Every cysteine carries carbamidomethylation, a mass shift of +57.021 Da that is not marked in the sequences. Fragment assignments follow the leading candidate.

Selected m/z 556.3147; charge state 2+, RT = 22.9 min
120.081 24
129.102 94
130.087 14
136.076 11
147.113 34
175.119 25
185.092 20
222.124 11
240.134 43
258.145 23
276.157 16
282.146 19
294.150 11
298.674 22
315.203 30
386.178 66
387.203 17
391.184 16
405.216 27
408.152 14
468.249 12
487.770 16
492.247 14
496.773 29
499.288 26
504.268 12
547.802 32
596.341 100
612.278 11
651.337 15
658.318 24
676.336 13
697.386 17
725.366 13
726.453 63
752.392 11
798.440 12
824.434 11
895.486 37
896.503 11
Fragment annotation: 386.178 is b3, 726.453 is y6, 547.802 is prec-NH3++, 315.203 is y5++, 175.119 is y1, 725.366 is b6, 824.434 is b7, 612.278 is b5
Putative peptide: RNDPELVIR
How sure: 99%
Calculated monoisotopic mass: 1110.6146 Da
Matched intensity: 25%
Backbone bonds with an ion: 6 of 8
Probably mixed in: EKFPSSPPTTPPSPAK/3 at m/z 556.63, with 147.113 is y1, 258.145 is b2, 405.216 is b3, 499.288 is y5, 596.341 is y6, 676.336 is b6, 697.386 is y7, 798.440 is y8, 895.486 is y9

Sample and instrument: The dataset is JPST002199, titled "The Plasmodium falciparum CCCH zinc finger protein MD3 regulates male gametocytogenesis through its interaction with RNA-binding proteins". Conditions of this sample: organism: Plasmodium falciparum. For digestion, trypsin was used. These are HCD spectra.